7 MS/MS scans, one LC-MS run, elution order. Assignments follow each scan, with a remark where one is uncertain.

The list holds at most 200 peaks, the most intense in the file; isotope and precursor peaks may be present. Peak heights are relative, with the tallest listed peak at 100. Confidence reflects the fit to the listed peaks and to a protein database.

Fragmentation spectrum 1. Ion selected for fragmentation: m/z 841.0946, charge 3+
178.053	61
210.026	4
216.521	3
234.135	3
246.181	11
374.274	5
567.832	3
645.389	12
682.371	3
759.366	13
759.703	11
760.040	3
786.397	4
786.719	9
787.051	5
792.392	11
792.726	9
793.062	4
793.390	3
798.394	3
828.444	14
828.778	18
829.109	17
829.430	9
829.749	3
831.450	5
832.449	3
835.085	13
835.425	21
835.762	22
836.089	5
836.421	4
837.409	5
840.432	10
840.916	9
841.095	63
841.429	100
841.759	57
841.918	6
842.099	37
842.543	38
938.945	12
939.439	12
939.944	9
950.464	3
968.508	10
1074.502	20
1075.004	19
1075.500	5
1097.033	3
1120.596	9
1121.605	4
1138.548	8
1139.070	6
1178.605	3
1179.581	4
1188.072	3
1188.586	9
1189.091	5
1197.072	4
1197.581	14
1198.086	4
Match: KAEEEHLGILGPQLHADVGDKVK, carrying a calcium ion in place of two protons (+37.947 Da) at an undetermined site
Estimated confidence: 40%
Annotated peaks:
mz,ion
246.181,y2
374.274,y3
645.389,y6
682.371,y13^2+
798.394,y22^3+
831.450,y8
832.449,y8 iso1
835.085,prec-18^3+
835.425,prec-18^3+ iso1
835.762,prec-18^3+ iso2
837.409,b15-17^2+
841.095,prec^3+
841.429,prec^3+ iso1
841.759,prec^3+ iso2
842.099,prec^3+ iso3
938.945,b17^2+
939.439,b17^2+ iso1
939.944,b17^2+ iso2
968.508,y9
1074.502,b20^2+
1075.004,b20^2+ iso1
1075.500,b20^2+ iso2
1097.033,y20^2+
1138.548,b21^2+
1179.581,b22-17^2+
1188.072,b22^2+
1188.586,y22-17^2+
1189.091,y22-17^2+ iso1
1197.072,y22^2+

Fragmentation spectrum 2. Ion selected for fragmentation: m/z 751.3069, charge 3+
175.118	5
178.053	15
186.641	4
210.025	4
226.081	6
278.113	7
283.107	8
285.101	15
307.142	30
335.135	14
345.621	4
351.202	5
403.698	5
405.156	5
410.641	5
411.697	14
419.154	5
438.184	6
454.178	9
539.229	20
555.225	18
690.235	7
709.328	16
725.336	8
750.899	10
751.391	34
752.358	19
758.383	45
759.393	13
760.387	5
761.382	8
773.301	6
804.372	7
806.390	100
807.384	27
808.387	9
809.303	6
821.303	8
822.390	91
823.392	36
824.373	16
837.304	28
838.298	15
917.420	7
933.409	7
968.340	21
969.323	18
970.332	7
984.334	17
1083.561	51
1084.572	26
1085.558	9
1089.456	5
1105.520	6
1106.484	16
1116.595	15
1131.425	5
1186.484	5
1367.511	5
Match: M(diox)HSMNGFMYGNQPGLTM(ox)C(cam)K
Estimated confidence: 30%
Alternatives: MHSM(diox)NGFMYGNQPGLTM(ox)C(cam)K 25%; M(diox)HSMNGFM(ox)YGNQPGLTMC(cam)K 25%; M(diox)HSMNGFMYGNQP(ox)GLTMC(cam)K 10%
Localization is not certain.
Annotated peaks, taking the likeliest candidate:
mz,ion
278.113,y4^2+
307.142,y2
335.135,YGN internal
345.621,b6^2+
410.641,b7-17^2+
411.697,y7^2+
419.154,b7^2+
454.178,y3
555.225,y4
690.235,b6
725.336,y6
758.383,y7-64
759.393,y7-64 iso1
804.372,y7-18
809.303,a7
822.390,y7
823.392,y7 iso1
837.304,b7
933.409,y8-17
968.340,b8
1131.425,b9

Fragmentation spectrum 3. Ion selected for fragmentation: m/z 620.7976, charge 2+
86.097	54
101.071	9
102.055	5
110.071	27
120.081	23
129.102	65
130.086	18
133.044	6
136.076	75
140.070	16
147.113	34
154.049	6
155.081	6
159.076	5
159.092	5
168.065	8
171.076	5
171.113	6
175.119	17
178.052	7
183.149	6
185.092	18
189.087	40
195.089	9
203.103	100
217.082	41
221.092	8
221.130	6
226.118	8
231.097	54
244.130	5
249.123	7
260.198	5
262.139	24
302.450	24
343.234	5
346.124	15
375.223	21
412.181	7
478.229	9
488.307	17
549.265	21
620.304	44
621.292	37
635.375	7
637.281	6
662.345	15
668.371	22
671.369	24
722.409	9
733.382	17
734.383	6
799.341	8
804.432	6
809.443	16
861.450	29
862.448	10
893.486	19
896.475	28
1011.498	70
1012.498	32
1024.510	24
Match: SEYGAALAW(ox)EK
Estimated confidence: 75%
Annotated peaks:
mz,ion
86.097,Imm-L/I
102.055,Imm-E
129.102,y1-18
130.086,y1-17
136.076,Imm-Y
147.113,y1
159.092,Imm-W
189.087,a2
217.082,b2
478.229,y3
549.265,y4
662.345,y5
733.382,y6
734.383,y6 iso1
804.432,y7
861.450,y8
862.448,y8 iso1
1024.510,y9

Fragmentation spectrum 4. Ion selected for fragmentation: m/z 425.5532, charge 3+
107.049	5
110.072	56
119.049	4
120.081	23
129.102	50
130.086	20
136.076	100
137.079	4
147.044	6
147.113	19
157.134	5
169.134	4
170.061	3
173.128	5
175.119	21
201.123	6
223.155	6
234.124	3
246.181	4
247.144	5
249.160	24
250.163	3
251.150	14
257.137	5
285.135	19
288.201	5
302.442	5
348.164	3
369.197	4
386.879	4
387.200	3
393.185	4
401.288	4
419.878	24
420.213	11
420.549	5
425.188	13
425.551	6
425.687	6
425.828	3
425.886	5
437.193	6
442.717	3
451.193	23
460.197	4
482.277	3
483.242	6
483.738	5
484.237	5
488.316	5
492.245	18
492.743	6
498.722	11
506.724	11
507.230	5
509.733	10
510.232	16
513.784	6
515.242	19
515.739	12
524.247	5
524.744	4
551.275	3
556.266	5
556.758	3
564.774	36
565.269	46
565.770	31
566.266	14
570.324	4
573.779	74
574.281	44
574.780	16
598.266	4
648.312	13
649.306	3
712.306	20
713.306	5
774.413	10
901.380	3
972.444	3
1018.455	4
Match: KYVLPNFEVK, carrying a calcium ion in place of two protons (+37.947 Da) at an undetermined site
Estimated confidence: 80%
Annotated peaks:
mz,ion
120.081,Imm-F
129.102,y1-18
130.086,y1-17
136.076,Imm-Y
137.079,Imm-Y iso1
147.113,y1
246.181,y2
419.878,prec-17^3+
420.213,prec-17^3+ iso1
420.549,prec-17^3+ iso2
425.551,prec^3+
425.886,prec^3+ iso1
442.717,y7^2+
483.242,y8-18^2+
483.738,y8-17^2+
484.237,y8-17^2+ iso1
492.245,y8^2+
492.743,y8^2+ iso1
506.724,b8-17^2+
507.230,b8-17^2+ iso1
515.242,b8^2+
515.739,b8^2+ iso1
556.266,b9-17^2+
564.774,b9^2+
565.269,y9-17^2+
565.770,y9-17^2+ iso1
573.779,y9^2+
574.281,y9^2+ iso1
574.780,y9^2+ iso2

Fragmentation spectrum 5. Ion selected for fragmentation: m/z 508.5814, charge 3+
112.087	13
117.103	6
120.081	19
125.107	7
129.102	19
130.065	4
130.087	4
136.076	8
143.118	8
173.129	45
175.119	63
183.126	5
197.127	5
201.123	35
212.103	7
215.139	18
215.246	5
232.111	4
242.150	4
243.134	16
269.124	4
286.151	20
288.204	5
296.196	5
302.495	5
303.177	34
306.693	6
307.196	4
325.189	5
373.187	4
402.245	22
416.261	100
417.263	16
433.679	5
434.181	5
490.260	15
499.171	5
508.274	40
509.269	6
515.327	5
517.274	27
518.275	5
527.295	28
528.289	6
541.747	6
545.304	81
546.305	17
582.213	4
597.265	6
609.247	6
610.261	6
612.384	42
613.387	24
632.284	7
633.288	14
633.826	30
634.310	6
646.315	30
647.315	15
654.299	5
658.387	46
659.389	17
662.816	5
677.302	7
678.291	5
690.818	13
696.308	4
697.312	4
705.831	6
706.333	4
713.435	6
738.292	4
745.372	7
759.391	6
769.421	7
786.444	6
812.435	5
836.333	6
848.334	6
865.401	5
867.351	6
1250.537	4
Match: LSLEIEQLELQR plus an iron(III) ion in place of three protons (+52.911 Da), site not determined
Estimated confidence: 90%
Annotated peaks:
mz,ion
112.087,Imm-R-17
173.129,a2
175.119,y1
201.123,b2
215.139,IE-28 internal
242.150,QL internal
243.134,IE internal
286.151,y2-17
296.196,b3-18
303.177,y2
416.261,y3
417.263,y3 iso1
527.295,y4-18
545.304,y4
546.305,y4 iso1
609.247,b5
658.387,y5
659.389,y5 iso1
697.312,y11-17^2+
705.831,y11^2+
706.333,y11^2+ iso1
738.292,b6
769.421,y6-17
786.444,y6
848.334,b7-18

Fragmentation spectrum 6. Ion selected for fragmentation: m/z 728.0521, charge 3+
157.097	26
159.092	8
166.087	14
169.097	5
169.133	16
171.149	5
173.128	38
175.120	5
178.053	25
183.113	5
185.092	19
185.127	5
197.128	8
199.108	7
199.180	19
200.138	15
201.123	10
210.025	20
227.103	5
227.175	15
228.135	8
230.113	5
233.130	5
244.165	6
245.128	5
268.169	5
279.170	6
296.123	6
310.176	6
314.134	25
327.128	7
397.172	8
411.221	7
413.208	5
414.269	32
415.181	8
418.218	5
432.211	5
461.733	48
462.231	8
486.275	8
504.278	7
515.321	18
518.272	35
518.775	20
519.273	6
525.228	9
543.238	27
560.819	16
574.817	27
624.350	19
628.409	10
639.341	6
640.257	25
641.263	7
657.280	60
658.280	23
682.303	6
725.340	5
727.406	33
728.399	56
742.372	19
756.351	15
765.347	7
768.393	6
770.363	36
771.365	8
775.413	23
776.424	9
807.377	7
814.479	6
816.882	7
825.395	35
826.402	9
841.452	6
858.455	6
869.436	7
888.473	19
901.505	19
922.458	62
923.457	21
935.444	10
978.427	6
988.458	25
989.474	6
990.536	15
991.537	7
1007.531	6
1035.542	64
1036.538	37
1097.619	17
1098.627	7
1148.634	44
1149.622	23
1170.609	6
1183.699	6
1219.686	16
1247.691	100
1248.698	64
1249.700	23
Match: FNRPFLM(ox)IIVPTDTQNIF
Estimated confidence: 90%
Error: +2.4 ppm
Annotated peaks:
mz,ion
166.087,y1
279.170,y2
296.123,PTD-18 internal
314.134,PTD internal
415.181,PTDT internal
418.218,b3
461.733,b7^2+
462.231,b7^2+ iso1
518.272,b8^2+
518.775,b8^2+ iso1
519.273,b8^2+ iso2
543.238,PTDTQ internal
574.817,b9^2+
624.350,b10^2+
657.280,PTDTQN internal
658.280,PTDTQN internal iso1
858.455,b7-64
922.458,b7
923.457,b7 iso1
935.444,y8
1035.542,b8
1036.538,b8 iso1
1148.634,b9
1183.699,b10-64
1247.691,b10
1248.698,b10 iso1
1249.700,b10 iso2

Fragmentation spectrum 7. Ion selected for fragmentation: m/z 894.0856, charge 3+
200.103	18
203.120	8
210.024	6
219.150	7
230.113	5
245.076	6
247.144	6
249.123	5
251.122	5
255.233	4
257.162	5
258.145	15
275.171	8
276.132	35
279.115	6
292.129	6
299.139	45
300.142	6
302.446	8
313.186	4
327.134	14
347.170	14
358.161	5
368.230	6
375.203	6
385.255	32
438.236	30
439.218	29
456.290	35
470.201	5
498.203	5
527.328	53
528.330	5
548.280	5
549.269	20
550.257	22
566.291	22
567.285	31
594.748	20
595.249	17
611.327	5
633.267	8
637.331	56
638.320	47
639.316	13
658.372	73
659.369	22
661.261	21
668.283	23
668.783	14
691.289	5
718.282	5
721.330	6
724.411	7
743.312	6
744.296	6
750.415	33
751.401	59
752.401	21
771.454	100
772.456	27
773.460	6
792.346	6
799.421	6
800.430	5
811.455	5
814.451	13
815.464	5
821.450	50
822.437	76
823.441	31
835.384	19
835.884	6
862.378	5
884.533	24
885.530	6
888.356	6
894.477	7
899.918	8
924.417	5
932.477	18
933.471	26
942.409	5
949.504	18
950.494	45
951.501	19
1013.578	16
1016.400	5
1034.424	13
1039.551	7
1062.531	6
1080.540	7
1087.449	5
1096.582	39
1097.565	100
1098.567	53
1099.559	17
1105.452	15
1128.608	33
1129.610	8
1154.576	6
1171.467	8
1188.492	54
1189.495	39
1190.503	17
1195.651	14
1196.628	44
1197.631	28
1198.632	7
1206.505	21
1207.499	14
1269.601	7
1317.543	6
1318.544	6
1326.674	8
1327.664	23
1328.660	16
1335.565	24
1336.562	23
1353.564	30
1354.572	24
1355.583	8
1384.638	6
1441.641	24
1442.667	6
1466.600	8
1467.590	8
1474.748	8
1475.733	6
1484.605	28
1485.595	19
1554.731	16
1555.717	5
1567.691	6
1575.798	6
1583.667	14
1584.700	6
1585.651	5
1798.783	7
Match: YYGGGYGSTQATFMVFQ(deam)ALAQYQK
Estimated confidence: 45%
Alternatives: YYGGGYGSTQATFMVFQALAQ(deam)YQK 25%; YYGGGYGSTQATFMVFQALAQYQ(deam)K 10%
Localization is not certain.
Annotated peaks, taking the likeliest candidate:
mz,ion
200.103,QA internal
219.150,VF-28 internal
230.113,TQ internal
247.144,VF internal
249.123,TF internal
251.122,FM-28 internal
257.162,y2-18
258.145,y2-17
275.171,y2
279.115,FM internal
292.129,QY internal
299.139,a2
300.142,a2 iso1
313.186,LAQ internal
327.134,b2
438.236,y3
470.201,a5
498.203,b5
548.280,y4-18
549.269,y4-17
566.291,y4
633.267,a6
637.331,y5
661.261,b6
718.282,b7
750.415,y6
821.450,y7
888.356,b9-18
933.471,y8-17
950.494,y8
951.501,y8 iso1
1016.400,b10-18
1034.424,b10
1080.540,y9-17
1087.449,b11-18
1097.565,y9
1098.567,y9 iso1
1105.452,b11
1188.492,b12-18
1189.495,b12-18 iso1
1190.503,b12-18 iso2
1196.628,y10
1197.631,y10 iso1
1198.632,y10 iso2
1206.505,b12
1207.499,b12 iso1
1327.664,y11
1328.660,y11 iso1
1335.565,b13-18
1336.562,b13-18 iso1
1353.564,b13
1354.572,b13 iso1
1355.583,b13 iso2
1466.600,b14-18
1467.590,b14-17
1474.748,y12
1484.605,b14
1575.798,y13
1583.667,b15

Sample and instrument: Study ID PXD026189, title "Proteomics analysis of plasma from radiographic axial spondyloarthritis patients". The sample was sourced from Homo sapiens. Plasma proteomics of biologic-naive axial spondyloarthritis patients before and during treatment with the TNF inhibitor adalimumab, sampled at baseline, day 3-5, week 2 and week 14. Patients were classified as responders or non-responders by ASAS20 at week 14 to find markers of treatment effect and response. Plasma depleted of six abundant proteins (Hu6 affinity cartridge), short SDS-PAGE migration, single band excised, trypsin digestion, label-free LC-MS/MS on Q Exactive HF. Recorded for this sample: material: depleted plasma; time: baseline; treatment: none (pre-treatment); clinical group: axial spondyloarthritis, responder. Digestion of the proteins employed trypsin. Mass spectrometer: Q Exactive HF.